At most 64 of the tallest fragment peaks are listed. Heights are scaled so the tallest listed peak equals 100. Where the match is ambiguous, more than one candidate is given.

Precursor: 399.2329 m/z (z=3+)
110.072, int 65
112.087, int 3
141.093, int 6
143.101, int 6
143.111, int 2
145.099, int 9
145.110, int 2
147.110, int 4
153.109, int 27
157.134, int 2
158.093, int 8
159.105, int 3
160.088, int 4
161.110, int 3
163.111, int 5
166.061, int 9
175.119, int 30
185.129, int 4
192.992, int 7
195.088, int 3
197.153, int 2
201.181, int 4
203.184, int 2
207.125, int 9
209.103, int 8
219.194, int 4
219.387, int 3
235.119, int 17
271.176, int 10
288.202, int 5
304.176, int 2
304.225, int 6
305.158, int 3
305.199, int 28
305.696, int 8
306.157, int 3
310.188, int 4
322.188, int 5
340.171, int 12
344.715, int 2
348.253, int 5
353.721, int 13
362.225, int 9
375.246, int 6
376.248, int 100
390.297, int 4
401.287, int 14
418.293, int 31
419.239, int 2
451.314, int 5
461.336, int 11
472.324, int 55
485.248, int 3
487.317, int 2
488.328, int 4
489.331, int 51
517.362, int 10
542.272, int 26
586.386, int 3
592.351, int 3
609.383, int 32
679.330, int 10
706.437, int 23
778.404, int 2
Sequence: [iTRAQ8plex]-IVHGYFR
How sure: very strong
Elemental formula: C50[13C]7H86N15[15N]O12; Calculated mass: 1194.6816 Da; Mass error: -4.0 ppm; Share of listed intensity explained: 28%; Bonds covered: 6 of 6; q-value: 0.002; Protein: Uncharacterized protein (C7M84_016032, A0A3R7QFQ3); Location: 105-111; Protein's organism: Penaeus vannamei; Measured neutral mass: 1194.677 Da
Peaks accounted for:
  175.119 y1
  322.188 y2
  485.248 y3
  542.272 y4
  679.330 y5
  340.171 y5++
  778.404 y6
  418.293 b1
  517.362 b2
  158.093 y1-NH3
  304.176 y2-H2O
  305.158 y2-NH3
  390.297 a1
  110.072 Imm-H
  112.087 Imm-R-NH3

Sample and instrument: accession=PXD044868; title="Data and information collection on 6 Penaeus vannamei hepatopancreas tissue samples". The sample derives from Penaeus vannamei. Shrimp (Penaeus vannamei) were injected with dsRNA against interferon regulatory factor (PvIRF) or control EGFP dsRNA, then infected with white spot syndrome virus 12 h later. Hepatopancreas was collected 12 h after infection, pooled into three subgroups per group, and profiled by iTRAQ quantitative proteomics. Sample conditions: material: hepatopancreas; treatment: white spot syndrome virus infection; time: 12 h post infection. The sample was digested using trypsin. Instrument for these spectra: Q Exactive HF.